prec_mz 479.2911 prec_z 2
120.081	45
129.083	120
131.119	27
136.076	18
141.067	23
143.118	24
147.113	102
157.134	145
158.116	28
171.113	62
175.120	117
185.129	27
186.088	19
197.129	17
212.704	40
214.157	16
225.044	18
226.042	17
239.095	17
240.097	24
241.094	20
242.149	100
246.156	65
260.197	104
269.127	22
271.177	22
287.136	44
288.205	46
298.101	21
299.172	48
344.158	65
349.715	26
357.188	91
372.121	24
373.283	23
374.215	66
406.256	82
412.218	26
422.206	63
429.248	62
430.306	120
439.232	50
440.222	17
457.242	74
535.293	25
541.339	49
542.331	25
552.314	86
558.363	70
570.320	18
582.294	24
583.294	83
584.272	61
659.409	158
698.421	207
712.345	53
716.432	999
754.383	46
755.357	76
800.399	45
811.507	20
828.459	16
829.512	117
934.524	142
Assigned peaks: y1 (147.113), y2 (260.197), y3 (373.283), y4 (430.306), y5 (558.363), y6 (659.409), y7 (716.432), y8 (829.512), b3 (242.149), b4 (299.172), y5-NH3 (541.339), y7-H2O (698.421), y7-H2O^2 (349.715), y8-H2O (811.507), y8-H2O^2 (406.256), a3 (214.157), a4 (271.177), IG-CO internal (143.118), AI-CO internal (157.134), IG internal (171.113), AI internal (185.129), QG internal (186.088), GTQ-H2O internal (269.127), GTQ internal (287.136), GTQG internal (344.158)
Top hit: GAIGTQGLLK
Est. probability: 0.99
Molecular formula: C42H76N12O13 | Mass error: +2.3 ppm | Matched intensity: 59% | Cleavages seen: 8 of 9 | Protein: Delta-aminolevulinic acid dehydratase (hemB, Q57DZ2) | Taxon: Brucella abortus | Order not shown by the fragments: G1-A2

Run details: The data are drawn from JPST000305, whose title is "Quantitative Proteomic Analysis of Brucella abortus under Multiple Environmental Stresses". The origin of the sample is Brucella abortus. For digestion, trypsin was used. Mass spectrometer used: Q Exactive.